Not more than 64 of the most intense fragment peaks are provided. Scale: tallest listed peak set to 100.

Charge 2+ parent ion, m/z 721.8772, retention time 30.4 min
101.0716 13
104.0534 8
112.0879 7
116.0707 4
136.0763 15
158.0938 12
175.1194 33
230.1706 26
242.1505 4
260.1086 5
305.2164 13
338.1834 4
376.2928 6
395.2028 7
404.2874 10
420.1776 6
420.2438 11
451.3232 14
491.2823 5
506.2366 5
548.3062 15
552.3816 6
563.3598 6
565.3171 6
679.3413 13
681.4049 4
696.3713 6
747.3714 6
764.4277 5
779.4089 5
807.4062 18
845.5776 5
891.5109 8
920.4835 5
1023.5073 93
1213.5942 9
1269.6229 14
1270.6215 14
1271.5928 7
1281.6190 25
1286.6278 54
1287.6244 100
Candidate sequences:
* (tmtpro)-DAGMQLQGYR: 99%
PTMs: a TMTpro tag on the N-terminus
Molecular formula: C55[13C]7H100N16[15N]2O19S
Calculated monoisotopic mass: 1441.7308 Da
Explained intensity: 46%
Backbone bonds with an ion: 9 of 9
Protein's organism: Mus musculus
Stretches of unproven order: none
Marked peaks: 1023.51 -> y9, 175.12 -> y1, 807.41 -> b5, 548.31 -> b3, 136.08 -> immonium Y, 305.22 -> whole tag, 101.07 -> immonium Q, 679.34 -> b4, 158.09 -> y1-NH3, 420.24 -> b1, 104.05 -> immonium M, 112.09 -> immonium R-NH3, 395.20 -> y3, 747.37 -> y6-NH3, 920.48 -> b6, 779.41 -> a5, 506.24 -> y4-NH3, 491.28 -> b2, 260.11 -> internal AGM, 338.18 -> y2

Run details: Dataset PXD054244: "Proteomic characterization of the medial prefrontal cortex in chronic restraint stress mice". Species of origin: Mus musculus. Sample details: material: medial prefrontal cortex. The peptides come from proteins digested with trypsin. The spectra were recorded on Orbitrap Fusion Lumos.